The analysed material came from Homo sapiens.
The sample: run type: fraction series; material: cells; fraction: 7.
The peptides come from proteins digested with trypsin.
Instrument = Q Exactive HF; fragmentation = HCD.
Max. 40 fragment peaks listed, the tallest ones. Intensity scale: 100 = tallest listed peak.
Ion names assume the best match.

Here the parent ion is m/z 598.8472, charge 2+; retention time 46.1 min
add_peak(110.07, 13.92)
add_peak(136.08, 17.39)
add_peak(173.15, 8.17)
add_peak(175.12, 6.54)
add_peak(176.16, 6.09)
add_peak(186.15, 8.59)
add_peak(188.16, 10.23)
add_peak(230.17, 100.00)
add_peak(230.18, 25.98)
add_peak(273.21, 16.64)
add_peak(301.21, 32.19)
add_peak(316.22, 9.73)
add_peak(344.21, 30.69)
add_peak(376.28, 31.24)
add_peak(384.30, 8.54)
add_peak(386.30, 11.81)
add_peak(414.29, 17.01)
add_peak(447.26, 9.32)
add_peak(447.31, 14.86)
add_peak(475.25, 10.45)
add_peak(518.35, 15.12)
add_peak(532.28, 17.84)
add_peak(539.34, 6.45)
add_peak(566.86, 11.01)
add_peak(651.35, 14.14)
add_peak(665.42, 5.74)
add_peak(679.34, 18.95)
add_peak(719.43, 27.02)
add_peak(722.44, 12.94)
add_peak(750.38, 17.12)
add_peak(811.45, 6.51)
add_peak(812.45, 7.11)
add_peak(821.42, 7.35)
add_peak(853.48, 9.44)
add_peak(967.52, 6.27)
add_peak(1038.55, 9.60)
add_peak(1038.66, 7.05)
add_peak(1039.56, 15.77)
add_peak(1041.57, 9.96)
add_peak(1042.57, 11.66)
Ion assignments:
  230.17 intact tag
  376.28 y_1+
  344.21 b_1+
  679.34 b_4+
  532.28 b_3+
  750.38 b_5+
  518.35 y_3+
  447.31 y_2+
  651.35 a_4+
  722.44 y_5+
  475.25 b_2+
  316.22 a_1+
  853.48 y_6+
  447.26 a_2+
  821.42 b_6+
  665.42 y_4+
Interpretation: (+229.16)-NMGFAAK(+229.16)
Certainty: near certain, 99%
Other contenders: none close
Chemical formula: C48[13C]8H91N11[15N]2O13S | Precursor mass error: +0.8 ppm | Intensity explained: 52% | Bond coverage: 6 of 6 | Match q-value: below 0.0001 | Protein: Charged multivesicular body protein 4c (CHMP4C, Q96CF2) | Residues: 108-114 | Species: Homo sapiens | Precursor neutral mass: 1195.680 Da | Order taken from the database: none